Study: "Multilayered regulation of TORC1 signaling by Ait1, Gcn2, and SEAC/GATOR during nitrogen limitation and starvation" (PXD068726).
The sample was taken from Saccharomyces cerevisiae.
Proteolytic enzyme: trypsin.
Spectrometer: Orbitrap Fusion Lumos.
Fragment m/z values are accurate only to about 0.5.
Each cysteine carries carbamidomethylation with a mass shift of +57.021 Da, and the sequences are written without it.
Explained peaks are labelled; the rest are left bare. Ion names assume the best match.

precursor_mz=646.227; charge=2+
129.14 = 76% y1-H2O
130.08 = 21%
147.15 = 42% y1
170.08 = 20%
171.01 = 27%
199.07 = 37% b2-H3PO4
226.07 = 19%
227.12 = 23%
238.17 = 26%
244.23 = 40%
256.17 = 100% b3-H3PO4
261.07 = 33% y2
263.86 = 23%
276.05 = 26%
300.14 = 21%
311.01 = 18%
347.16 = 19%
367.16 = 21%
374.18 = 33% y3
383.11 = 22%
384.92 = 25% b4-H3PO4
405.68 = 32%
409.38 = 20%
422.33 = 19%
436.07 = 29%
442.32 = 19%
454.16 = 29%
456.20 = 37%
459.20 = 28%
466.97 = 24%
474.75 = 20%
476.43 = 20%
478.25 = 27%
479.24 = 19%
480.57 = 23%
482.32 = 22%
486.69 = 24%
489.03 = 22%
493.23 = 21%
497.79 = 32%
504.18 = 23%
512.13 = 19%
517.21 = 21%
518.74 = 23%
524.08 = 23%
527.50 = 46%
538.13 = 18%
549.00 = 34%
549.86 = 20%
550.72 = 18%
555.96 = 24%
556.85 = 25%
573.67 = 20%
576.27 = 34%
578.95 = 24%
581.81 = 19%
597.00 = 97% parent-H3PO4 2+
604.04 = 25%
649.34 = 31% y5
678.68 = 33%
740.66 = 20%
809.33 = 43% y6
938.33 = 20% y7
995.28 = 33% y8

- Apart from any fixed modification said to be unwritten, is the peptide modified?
  Yes, it bears phosphorylation on S1.

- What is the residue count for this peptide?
  Its length is 10 residues.

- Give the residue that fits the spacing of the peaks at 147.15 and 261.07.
  A residue mass of 114.04, that of asparagine (N), matches the observed gap of 113.92.

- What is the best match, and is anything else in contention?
  1) S[Phospho]EGECCDLNK (confidence 99%)

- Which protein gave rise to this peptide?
  Zinc-regulated transporter 3 (ZRT3, P34240), residues 188 to 197.

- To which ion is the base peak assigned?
  At m/z 256.17: b3-H3PO4, corresponding to the first 3 residues (SEG), charge 1+ after loss of phosphoric acid.